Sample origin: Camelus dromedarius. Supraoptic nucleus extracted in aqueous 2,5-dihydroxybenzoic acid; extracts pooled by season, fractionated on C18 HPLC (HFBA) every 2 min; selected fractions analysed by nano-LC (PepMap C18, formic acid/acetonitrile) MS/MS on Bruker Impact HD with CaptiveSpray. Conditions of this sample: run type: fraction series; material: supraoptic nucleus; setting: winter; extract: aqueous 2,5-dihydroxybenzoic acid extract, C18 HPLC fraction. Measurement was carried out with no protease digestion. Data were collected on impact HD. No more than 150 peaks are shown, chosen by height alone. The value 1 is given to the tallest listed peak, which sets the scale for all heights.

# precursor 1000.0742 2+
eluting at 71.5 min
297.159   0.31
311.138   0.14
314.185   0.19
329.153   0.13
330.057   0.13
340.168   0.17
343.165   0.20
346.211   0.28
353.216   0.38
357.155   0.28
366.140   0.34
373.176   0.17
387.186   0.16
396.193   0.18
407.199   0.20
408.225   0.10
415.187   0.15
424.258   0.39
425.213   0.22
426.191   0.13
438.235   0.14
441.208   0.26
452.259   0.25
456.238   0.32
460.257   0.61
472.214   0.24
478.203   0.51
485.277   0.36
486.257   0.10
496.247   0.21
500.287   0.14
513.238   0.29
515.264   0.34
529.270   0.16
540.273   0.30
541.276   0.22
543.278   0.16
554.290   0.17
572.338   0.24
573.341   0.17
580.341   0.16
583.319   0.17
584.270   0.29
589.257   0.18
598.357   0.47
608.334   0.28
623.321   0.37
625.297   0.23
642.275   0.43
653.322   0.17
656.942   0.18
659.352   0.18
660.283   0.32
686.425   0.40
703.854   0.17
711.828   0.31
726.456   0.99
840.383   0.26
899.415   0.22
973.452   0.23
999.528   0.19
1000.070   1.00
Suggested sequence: LVGGASLKPEFVDIINAKQ, probability 0.90
Modified residues: none
Theoretical neutral mass: 1998.1150 Da
Error: +9.4 ppm
Backbone bonds with an ion: 6 of 18
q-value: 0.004
Source protein: Triosephosphate isomerase (Cadr_000029358, A0A5N4C6L9)
Protein's organism: Camelus dromedarius
Order not fixed by the main ion series: L1-S6, P9-D13, A17-Q19
Fragment assignments: 314.185 (internal NAK) | 346.211 (y3) | 460.257 (y4) | 485.277 (b6) | 598.357 (b7) | 686.425 (y6) | 726.456 (b8) | 1000.070 (precursor 2+)